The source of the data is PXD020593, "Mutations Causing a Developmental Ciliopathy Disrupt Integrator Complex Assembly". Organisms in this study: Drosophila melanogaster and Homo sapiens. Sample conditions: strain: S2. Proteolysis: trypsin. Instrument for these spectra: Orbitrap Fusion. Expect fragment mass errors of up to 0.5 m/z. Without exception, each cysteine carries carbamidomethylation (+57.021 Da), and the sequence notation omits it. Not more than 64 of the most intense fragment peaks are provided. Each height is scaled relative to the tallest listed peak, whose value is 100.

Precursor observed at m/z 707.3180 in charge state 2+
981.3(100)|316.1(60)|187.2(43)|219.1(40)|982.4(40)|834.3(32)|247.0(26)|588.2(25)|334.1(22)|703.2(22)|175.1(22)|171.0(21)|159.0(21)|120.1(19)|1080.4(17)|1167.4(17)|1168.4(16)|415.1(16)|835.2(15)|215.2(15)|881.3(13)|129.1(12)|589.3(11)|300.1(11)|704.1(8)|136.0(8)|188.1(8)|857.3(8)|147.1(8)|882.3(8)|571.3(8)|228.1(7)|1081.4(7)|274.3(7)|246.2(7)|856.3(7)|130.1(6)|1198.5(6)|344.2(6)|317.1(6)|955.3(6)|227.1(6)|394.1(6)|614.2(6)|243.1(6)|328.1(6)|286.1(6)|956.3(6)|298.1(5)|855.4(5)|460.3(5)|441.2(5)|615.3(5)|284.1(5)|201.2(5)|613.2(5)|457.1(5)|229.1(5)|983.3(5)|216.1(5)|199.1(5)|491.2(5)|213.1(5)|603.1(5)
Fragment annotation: 175.1 = y1 +R, 460.3 = y3 +WV, 588.2 = y4 +Q, 703.2 = y5 +D, 834.3 = y6 +M, 981.3 = y7 +F, 491.2 = y7++, 1080.4 = y8 +V, 1167.4 = y9 +S, 247.0 = b2 +DM, 334.1 = b3 +S, 571.3 = y4-NH3, 316.1 = b3-H2O, 415.1 = b4-H2O, 219.1 = a2, 120.1 = imm(F), 159.0 = imm(W), 589.3 = y4 isotope, 704.1 = y5 isotope, 835.2 = y6 isotope, 982.4 = y7 isotope, 1081.4 = y8 isotope
Peptide candidates:
- DMSVFMDQWVR, confident
Modifications: none; Molecular formula: C62H92N16O18S2; Calculated mass: 1412.6217 Da; Share of listed intensity explained: 61%; Bond coverage: 8 of 10; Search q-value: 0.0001; Protein: Transcription initiation factor TFIID subunit 2 (Taf2, Q24325); Residues: 517-527; Species: Drosophila melanogaster; Residues the ladder does not order: D1-M2, W9-V10